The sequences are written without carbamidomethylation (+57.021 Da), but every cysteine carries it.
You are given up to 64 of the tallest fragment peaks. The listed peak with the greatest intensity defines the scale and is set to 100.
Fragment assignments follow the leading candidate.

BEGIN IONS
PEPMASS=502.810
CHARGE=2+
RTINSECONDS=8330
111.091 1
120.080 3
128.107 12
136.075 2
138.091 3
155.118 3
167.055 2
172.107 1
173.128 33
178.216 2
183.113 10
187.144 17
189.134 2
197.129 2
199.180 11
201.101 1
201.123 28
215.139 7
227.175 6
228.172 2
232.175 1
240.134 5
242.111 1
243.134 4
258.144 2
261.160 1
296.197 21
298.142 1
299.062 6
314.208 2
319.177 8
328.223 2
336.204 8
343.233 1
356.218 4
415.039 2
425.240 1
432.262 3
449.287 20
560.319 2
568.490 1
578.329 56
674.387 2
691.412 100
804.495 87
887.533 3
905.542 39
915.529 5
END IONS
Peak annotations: 691.412 [y5], 804.495 [y6], 578.329 [y4], 905.542 [y7], 173.128 [a2], 201.123 [b2], 296.197 [b3-H2O], 449.287 [y3], 187.144 [internal TI-CO], 199.180 [internal IL-CO], 183.113 [b2-H2O], 319.177 [y2-NH3], 336.204 [y2], 215.139 [internal TI], 227.175 [internal IL], 356.218 [internal ILE], 243.134 [internal LE], 120.080 [imm F], 887.533 [y7-H2O], 432.262 [y3-NH3], 560.319 [y4-H2O], 189.134 [y1], 314.208 [b3], 197.129 [internal TI-H2O], 674.387 [y5-NH3], 328.223 [internal TIL], 172.107 [y1-NH3], 261.160 [internal LF]
Interpretation: VTILELFR[Methyl] [90%]
Molecular formula: C48H81N11O12
Theoretical neutral mass: 1003.6066 Da
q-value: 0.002
From protein: Solute carrier family 2, facilitated glucose transporter member 1 (SLC2A1, P11166)
Observed mass: 1003.605 Da
Residues the ladder does not order: none

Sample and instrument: Sample: Homo sapiens. Sample details: material: retinal pigment epithelium, organelle-enriched fraction; clinical group: no AMD (Minnesota Grading System stage 1). Peptides were produced with trypsin as the protease. The measurements were made on Orbitrap Fusion Lumos.